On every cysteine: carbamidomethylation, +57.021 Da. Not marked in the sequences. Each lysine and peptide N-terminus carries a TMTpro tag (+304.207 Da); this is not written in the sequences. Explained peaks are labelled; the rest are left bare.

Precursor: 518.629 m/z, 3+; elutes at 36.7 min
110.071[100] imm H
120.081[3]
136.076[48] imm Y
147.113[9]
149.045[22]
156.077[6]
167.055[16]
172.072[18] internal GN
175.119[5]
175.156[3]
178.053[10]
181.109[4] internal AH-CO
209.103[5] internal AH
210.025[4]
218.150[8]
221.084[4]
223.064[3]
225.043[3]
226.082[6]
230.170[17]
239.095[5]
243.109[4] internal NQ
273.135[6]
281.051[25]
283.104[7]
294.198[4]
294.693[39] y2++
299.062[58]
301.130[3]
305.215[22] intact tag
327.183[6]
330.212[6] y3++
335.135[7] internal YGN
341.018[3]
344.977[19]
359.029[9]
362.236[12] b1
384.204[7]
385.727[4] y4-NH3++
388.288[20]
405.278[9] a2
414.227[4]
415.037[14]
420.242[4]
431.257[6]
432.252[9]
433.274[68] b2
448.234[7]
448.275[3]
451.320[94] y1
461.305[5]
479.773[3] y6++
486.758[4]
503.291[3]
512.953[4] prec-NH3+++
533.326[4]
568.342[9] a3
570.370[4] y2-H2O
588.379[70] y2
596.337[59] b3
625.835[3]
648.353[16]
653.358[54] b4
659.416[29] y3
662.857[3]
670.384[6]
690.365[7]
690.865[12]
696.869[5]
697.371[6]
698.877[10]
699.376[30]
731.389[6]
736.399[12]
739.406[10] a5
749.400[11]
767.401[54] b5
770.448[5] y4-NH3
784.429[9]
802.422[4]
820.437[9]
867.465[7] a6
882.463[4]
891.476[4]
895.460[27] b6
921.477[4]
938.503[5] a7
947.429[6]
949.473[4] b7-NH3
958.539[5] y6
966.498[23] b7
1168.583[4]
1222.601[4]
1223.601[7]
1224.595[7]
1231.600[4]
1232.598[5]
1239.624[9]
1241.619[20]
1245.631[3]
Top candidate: GAYGNQAHK - 99%
Chemical formula: C56[13C]14H110N16[15N]4O19; Calculated monoisotopic mass: 1552.8607 Da; Share of listed intensity explained: 58%; Backbone bonds with an ion: 8 of 8; Species: Mus musculus; Cleavage: one end was not made by the enzyme; Order not fixed by the main ion series: none

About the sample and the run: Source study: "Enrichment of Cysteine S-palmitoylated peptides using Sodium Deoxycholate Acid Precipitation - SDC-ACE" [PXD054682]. Organisms in this study: Acyrthosiphon pisum and Mus musculus. Sample conditions: material: tissue membrane protein fraction (pooled TMT mix of six tissues); tmt channels: kidney, heart, brain, liver, brown adipose tissue, white adipose tissue (2 replicates each), tissue mixture; extract: SDC-ACE enriched de-palmitoylated peptides; method: TMTpro labelling, high pH RP fractionation, Orbitrap Exploris 480, HCD; fraction: high pH fraction 05. The protease used was trypsin. The method of fragmentation was HCD.